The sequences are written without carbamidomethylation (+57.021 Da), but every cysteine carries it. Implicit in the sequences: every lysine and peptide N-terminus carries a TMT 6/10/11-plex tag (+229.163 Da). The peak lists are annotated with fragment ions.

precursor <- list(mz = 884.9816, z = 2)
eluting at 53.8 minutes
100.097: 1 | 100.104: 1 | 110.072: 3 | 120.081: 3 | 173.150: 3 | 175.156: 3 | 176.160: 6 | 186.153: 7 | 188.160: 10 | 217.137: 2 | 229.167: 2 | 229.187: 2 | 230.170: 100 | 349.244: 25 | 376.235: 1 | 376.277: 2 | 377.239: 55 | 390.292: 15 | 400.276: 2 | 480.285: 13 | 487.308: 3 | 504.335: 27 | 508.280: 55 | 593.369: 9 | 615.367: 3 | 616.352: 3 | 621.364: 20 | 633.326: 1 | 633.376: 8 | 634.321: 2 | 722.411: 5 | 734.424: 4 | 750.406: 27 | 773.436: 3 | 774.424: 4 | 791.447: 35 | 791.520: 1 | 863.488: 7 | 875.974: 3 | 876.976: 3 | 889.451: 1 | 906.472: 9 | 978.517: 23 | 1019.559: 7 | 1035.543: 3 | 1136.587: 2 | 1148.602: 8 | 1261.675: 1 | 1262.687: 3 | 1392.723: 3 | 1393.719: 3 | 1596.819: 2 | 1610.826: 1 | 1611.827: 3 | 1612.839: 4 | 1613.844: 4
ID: unknown

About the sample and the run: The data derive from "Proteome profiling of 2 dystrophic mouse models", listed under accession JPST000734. In terms of species, the sample is from Mus musculus. Recorded for this sample: strain: C57BL/6 background; material: tibialis anterior muscle; health: mixed: healthy and Duchenne muscular dystrophy models; time: 16 weeks of age; multiplexed genotypes: wild type, mdx, mdx52 (3 mice each); fraction: IEF fraction 63. Cleavage enzyme: trypsin. Which instrument and fragmentation? Q Exactive and HCD.